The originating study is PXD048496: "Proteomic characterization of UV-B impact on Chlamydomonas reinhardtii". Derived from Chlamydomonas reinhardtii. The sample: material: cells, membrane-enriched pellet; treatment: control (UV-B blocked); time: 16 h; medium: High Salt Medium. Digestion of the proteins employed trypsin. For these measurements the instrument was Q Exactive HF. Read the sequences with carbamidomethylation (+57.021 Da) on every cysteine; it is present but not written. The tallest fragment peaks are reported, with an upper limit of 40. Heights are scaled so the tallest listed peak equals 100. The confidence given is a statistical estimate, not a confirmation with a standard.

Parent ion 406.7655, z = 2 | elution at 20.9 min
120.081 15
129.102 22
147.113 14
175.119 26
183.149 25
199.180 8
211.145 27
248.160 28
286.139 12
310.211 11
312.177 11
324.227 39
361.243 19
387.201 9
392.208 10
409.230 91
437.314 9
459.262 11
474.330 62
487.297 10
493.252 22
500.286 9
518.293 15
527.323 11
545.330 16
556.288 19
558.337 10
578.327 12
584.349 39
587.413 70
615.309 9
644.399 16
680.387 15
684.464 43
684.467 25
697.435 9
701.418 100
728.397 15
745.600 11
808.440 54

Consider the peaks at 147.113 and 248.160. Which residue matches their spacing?
A residue mass of 101.048, that of threonine (T), matches the observed gap of 101.047.

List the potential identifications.
#1 GAPLLITK: firm

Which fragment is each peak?
147.113 [y1] | 248.160 [y2] | 361.243 [y3] | 474.330 [y4] | 587.413 [y5] | 684.464 [y6] | 129.102 [y1-H2O] | 324.227 [int PLL] | 437.314 [int PLLI]
Apparently also in the isolation window: VPLVGAGTIPHR, 3+, precursor 406.24. Ions: 175.119 [y1] | 310.211 [b3] | 312.177 [y2] | 409.230 [y3] | 680.387 [y6] | 808.440 [y8]